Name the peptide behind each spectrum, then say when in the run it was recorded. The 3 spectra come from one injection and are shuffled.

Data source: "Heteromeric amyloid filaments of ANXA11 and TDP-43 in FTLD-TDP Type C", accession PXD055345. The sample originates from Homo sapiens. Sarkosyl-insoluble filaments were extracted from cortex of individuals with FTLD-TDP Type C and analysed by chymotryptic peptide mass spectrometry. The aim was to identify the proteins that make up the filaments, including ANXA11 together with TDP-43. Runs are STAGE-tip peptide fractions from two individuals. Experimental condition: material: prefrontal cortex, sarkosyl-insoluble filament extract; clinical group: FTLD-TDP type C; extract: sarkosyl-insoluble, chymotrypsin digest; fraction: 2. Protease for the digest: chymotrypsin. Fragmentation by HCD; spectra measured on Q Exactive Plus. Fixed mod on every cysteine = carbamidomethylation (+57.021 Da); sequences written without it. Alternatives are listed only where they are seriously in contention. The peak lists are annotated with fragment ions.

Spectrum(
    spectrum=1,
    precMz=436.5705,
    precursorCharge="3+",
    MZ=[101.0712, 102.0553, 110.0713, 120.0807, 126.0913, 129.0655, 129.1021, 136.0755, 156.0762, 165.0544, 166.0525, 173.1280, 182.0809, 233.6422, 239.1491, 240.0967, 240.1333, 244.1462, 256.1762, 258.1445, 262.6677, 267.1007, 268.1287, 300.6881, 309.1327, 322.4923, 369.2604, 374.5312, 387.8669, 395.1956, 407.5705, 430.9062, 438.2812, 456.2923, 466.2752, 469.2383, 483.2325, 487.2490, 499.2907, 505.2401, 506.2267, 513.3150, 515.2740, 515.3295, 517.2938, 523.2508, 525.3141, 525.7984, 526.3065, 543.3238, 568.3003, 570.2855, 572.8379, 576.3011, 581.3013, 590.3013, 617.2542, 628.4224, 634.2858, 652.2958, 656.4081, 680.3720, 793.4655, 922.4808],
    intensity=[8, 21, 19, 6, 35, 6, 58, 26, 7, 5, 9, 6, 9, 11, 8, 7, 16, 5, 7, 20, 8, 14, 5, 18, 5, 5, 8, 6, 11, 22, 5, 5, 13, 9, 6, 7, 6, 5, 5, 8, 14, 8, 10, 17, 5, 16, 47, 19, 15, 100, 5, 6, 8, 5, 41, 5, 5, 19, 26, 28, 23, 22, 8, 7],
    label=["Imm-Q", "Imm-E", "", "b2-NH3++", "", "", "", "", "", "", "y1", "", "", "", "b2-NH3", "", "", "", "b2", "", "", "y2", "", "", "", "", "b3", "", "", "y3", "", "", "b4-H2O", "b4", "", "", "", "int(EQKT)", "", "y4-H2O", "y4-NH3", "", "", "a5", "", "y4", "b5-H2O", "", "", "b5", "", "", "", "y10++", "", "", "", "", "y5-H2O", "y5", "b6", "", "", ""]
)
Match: RVISSIEQKTM[Oxidation]
Confidence in the match: 99%
Elution time: 23.7 minutes

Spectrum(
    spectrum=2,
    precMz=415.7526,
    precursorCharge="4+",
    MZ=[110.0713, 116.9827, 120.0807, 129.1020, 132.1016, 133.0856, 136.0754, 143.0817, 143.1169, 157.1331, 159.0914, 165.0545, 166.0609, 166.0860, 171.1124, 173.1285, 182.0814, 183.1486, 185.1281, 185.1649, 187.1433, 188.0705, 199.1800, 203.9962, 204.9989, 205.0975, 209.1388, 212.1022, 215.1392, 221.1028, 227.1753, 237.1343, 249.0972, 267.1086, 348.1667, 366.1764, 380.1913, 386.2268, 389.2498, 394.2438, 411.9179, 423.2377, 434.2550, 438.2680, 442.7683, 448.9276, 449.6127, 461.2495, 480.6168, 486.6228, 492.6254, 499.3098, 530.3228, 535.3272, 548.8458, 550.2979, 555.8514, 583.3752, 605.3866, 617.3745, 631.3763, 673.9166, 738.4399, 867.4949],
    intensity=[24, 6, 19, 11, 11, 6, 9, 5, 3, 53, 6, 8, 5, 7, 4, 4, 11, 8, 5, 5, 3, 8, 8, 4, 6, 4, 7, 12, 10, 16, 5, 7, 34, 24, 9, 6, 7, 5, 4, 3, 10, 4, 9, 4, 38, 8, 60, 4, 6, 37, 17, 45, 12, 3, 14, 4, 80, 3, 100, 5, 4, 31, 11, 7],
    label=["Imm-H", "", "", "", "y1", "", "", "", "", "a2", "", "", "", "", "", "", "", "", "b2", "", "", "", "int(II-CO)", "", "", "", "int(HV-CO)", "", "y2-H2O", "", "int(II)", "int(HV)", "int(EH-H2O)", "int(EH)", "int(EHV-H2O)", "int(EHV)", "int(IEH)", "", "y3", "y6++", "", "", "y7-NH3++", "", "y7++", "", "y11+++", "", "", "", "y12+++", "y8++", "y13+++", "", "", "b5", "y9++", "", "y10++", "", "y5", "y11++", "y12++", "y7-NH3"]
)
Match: AIEHVIIPRIERTL
Confidence in the match: 99%
Elution time: 87.6 minutes

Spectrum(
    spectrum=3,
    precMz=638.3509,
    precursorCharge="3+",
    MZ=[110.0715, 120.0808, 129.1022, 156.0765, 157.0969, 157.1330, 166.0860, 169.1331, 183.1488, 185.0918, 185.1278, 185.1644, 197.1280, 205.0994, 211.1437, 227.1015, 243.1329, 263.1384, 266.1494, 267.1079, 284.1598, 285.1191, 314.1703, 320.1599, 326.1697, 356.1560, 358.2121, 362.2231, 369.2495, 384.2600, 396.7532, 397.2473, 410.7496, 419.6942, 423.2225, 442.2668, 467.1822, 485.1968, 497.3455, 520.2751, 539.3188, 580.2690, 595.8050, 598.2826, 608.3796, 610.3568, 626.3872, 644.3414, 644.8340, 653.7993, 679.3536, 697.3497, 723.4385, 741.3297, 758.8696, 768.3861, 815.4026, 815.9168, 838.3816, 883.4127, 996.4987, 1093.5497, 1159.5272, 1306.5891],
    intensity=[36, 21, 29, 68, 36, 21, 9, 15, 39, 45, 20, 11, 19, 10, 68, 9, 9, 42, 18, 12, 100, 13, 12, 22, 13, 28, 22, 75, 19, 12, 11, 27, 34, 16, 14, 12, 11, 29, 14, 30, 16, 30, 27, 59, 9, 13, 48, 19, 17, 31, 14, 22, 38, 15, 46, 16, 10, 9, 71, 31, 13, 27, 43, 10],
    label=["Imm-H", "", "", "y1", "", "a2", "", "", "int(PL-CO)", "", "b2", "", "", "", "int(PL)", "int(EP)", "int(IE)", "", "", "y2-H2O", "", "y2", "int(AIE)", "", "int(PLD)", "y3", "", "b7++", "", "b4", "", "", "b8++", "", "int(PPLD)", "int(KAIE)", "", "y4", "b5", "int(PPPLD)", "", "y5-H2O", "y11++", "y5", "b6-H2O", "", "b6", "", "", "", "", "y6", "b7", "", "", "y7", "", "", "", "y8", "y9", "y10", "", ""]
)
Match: LAKAIEPPPLDAVIEAEH
Confidence in the match: 99%
Elution time: 90.6 minutes